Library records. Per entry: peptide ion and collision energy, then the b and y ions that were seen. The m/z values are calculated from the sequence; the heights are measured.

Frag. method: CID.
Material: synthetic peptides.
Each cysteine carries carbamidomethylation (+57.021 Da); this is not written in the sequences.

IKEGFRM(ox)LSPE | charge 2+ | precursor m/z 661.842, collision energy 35
242.19	12	b2
245.11	83	y2
332.15	21	y3
371.23	10	b3
496.27	4	b8^2+
539.79	50	b9^2+
541.25	6	y9^2+
575.32	2	b5
588.32	21	b10^2+
592.26	4	y5
605.30	44	y10^2+
731.42	6	b6
748.37	12	y6
878.46	4	b7
895.43	6	y7
952.46	29	y8
991.54	35	b8
1078.57	100	b9
1081.50	60	y9

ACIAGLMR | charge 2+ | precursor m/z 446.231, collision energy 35
175.12	7	y1
232.08	50	b2
274.15	1	y5^2+
306.16	9	y2
330.70	2	y6^2+
345.16	48	b3
410.71	14	y7^2+
416.20	27	b4
419.24	6	y3
473.22	3	b5
476.26	45	y4
547.30	92	y5
586.30	6	b6
660.39	100	y6
717.34	9	b7

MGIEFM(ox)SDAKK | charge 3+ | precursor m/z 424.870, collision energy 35
189.07	4	b2
302.15	3	b3
346.24	2	y3
348.17	1	y6^2+
486.23	9	y8^2+
542.77	16	y9^2+
548.30	6	y5
563.75	2	b10^2+
571.28	100	y10^2+
578.26	2	b5

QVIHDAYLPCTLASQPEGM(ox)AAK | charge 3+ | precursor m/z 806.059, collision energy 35
289.19	2	y3
341.22	2	b3
436.22	1	y4
493.24	3	y5
559.78	3	y11^2+
610.30	1	y12^2+
649.81	8	b11^2+
664.34	2	b6
706.36	16	b12^2+
719.34	100	y7
738.84	40	y14^2+
741.87	35	b13^2+
785.39	26	b14^2+
795.39	8	y15^2+
827.40	6	b7
847.40	15	y8
849.42	73	b15^2+
934.43	34	y9
940.49	36	b8
962.47	3	b17^2+
990.98	1	b18^2+
1005.47	20	y10
1064.50	7	b19^2+
1100.01	2	b20^2+
1118.55	3	y11
1135.53	14	b21^2+
1197.57	1	b10
1219.60	2	y12
1298.62	2	b11
1411.70	1	b12

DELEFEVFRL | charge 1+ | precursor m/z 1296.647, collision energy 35
487.20	2	b4
534.34	10	y4
634.27	2	b5
663.38	2	y5
763.31	3	b6
810.45	33	y6
862.38	3	b7
939.49	10	y7
1009.45	1	b8
1052.58	50	y8
1165.55	17	b9
1181.62	100	y9

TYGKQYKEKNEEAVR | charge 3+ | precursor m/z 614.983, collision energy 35
237.64	16	y4^2+
265.12	3	b2
345.22	4	y3
423.23	3	y7^2+
474.27	8	y4
487.75	2	y8^2+
499.75	2	b8^2+
551.80	3	y9^2+
563.80	14	b9^2+
578.29	3	b5
603.31	15	y5
633.33	9	y10^2+
685.34	5	b11^2+
697.36	7	y11^2+
717.35	23	y6
741.36	3	b6
749.86	5	b12^2+
761.40	7	y12^2+
785.38	1	b13^2+
789.92	100	y13^2+
834.92	6	b14^2+
845.45	6	y7
869.45	3	b7
871.45	4	y14^2+
974.49	5	y8
998.49	2	b8
1102.59	1	y9